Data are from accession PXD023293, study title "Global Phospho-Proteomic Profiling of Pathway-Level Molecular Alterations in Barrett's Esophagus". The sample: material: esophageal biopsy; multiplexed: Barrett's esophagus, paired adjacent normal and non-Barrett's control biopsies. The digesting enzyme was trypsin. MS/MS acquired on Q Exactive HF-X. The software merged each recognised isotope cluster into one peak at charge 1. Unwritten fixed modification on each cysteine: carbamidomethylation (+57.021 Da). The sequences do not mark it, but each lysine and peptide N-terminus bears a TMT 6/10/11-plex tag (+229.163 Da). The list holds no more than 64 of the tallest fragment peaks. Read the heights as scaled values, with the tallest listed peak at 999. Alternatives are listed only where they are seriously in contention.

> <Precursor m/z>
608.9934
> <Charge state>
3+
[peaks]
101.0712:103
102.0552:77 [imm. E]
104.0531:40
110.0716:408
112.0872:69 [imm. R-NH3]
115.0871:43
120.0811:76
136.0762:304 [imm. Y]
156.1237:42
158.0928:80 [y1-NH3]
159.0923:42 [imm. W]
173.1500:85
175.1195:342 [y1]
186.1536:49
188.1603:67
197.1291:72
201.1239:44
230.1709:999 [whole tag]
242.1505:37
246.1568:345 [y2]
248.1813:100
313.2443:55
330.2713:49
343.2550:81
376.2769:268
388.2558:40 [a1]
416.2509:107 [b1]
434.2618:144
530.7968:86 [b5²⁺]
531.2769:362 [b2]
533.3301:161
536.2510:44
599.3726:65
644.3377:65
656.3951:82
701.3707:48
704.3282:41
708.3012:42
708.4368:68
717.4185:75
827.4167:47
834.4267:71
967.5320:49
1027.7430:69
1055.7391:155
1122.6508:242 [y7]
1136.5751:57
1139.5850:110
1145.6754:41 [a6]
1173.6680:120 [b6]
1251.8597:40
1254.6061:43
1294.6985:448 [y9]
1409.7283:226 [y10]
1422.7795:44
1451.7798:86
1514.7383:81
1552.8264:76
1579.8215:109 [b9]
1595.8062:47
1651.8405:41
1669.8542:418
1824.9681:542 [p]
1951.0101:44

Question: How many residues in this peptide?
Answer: A total of 11 residues.

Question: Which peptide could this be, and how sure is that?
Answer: WN(deam)GDKLYNEAR
Assignment confidence: firm